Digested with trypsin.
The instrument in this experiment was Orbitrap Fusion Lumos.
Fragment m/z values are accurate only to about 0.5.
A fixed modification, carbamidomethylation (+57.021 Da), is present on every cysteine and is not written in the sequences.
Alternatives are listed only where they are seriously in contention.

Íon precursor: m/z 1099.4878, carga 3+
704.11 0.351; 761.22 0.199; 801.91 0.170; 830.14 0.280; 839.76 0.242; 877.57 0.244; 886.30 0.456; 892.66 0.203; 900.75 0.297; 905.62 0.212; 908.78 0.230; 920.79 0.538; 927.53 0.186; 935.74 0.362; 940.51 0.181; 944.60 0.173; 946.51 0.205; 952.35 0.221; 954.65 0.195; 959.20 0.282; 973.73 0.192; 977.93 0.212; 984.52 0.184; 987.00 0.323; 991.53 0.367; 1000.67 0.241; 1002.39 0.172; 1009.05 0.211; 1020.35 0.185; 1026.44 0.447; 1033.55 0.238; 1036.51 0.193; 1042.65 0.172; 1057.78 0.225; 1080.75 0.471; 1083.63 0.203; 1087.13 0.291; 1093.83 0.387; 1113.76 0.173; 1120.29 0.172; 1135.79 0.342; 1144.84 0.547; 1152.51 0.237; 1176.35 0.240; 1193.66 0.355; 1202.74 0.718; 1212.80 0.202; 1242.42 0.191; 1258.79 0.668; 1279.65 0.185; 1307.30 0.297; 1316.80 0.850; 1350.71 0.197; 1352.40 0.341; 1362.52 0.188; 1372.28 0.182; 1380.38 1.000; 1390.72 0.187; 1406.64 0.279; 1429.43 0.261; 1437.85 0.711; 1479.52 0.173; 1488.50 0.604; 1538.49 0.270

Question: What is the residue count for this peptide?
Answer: Residue count: 28.

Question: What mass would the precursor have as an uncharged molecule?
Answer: 3295.442 Da. Working: subtract the proton mass 1.00728 from the m/z, then multiply by 3.

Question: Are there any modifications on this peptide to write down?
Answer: No, none.

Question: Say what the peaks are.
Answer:
y8	991.53
y11 +VCR	1406.64
y11++	704.11
y13++ +HD	830.14
y14++ +I	886.30
y15++ +V	935.74
y18++ +ECK	1144.84
y20++ +ID	1258.79
y23++ +GAD	1380.38
y23+++	920.79
y24++ +D	1437.85
y25++ +T	1488.50
y26+++ +T	1026.44
y7 or y14-H2O++	877.57
p-H2O+++	1093.83

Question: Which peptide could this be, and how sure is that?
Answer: GYTTDGADIDECKVIHDVCRNGECINER (almost certain, 99%)

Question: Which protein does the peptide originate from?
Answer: Fibrillin-1 isoform X1 (FBN1, A0ABM5EYF8), residues 2444 to 2471.

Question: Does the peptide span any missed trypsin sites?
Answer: 2 in total, after K13 and R20.

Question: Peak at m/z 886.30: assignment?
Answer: Ion: y14++. m/z: 886.30. Corresponds to the last 14 residues (IHDVCRNGECINER), charge 2+.

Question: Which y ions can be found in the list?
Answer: y8, y11, y13, y14, y15, y18, y20, y23, y24, y25 and y26.